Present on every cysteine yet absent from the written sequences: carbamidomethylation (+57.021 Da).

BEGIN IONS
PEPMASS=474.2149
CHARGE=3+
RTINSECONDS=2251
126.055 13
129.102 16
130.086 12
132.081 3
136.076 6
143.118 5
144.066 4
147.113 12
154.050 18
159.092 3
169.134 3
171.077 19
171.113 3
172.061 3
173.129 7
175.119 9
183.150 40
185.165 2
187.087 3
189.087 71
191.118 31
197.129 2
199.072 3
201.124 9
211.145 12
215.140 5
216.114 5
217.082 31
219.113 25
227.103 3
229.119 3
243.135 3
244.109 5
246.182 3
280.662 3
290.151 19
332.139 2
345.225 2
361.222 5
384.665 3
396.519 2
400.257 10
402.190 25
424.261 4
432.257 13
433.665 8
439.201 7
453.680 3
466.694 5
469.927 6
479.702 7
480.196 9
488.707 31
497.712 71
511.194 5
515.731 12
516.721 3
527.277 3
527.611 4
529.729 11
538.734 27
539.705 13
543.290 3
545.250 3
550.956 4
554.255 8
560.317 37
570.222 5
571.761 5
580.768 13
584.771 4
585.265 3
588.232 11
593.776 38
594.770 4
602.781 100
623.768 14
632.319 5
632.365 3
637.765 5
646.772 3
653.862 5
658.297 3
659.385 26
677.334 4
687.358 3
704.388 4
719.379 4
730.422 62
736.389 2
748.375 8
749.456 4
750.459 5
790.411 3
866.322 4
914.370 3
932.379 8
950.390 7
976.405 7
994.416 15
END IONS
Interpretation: SEPIPETNDGPVK with a calcium ion in place of two protons (+37.947 Da) (unlocalised)
Confidence: very likely
Also possible: -
Matched peaks: 602.78 is y11 2+, 189.09 is a2, 497.71 is y9 2+, 593.78 is y11-H2O 2+, 217.08 is b2, 488.71 is y9-H2O 2+, 402.19 is y11 3+, 129.10 is y1-H2O, 994.42 is y9, 147.11 is y1, 130.09 is y1-NH3, 400.26 is y4, 554.26 is y10 2+, 976.41 is y9-H2O, 658.30 is y12-H2O 2+, 384.67 is y7 2+, 545.25 is y10-H2O 2+, 199.07 is b2-H2O, 246.18 is y2

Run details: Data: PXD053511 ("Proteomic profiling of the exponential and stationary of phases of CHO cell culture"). Derived from Cricetulus griseus. Sample details: strain: CHO-K1GS (non-antibody producing); material: cell pellet; medium: CD FortiCHO with 4 mM L-glutamine; treatment: cycloheximide before harvest; dose: 100 µg/ml for 5 min; time: 96 h (exponential phase). Proteins were digested with trypsin. The fragmentation method was HCD, and the measurements were made on Orbitrap Eclipse.